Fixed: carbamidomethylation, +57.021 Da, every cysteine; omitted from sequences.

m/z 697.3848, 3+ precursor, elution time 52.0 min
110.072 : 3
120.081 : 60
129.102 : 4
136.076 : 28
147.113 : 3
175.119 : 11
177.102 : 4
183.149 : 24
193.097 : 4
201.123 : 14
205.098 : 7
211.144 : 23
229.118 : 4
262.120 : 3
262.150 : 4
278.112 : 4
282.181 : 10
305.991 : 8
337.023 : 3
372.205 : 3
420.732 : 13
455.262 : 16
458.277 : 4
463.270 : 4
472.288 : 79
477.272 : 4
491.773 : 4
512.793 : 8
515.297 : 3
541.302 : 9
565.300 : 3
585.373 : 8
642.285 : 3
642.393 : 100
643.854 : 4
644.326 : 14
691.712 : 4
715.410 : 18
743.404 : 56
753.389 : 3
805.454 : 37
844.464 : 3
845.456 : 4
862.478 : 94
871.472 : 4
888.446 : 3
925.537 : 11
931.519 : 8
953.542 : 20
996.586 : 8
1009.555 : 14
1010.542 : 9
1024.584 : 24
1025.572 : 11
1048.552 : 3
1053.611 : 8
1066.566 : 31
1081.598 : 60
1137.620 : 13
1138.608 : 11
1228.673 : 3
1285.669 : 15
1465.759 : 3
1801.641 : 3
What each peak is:
175.119: y1
262.150: y2
472.288: y4
585.373: y5
642.393: y6
805.454: y7
862.478: y8
1009.555: y9
1066.566: y10
931.519: y18(2+)
229.118: b2
743.404: b7
372.205: b7(2+)
420.732: b8(2+)
953.542: b9
477.272: b9(2+)
1024.584: b10
512.793: b10(2+)
1081.598: b11
541.302: b11(2+)
1228.673: b12
753.389: b15(2+)
455.262: y4-17
844.464: y8-18
845.456: y8-17
1048.552: y10-18
201.123: a2
715.410: a7
996.586: a10
1053.611: a11
691.712: p-17(3+)
177.102: int. GF-28
183.149: int. PL-28
205.098: int. GF
211.144: int. PL
262.120: int. GFG
278.112: int. GYG
282.181: int. PLA
120.081: immonium F
136.076: immonium Y
First choice: VETSRAVPLAGFGYGLPISR (0.99)
Modified residues: none; Molecular formula: C95H152N26O27; Calculated mass: 2089.1320 Da; Explained intensity: 85%; Organism: Homo sapiens

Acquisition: The sample analysed here came from Homo sapiens. Peptides were produced with trypsin as the protease. The method of fragmentation was HCD.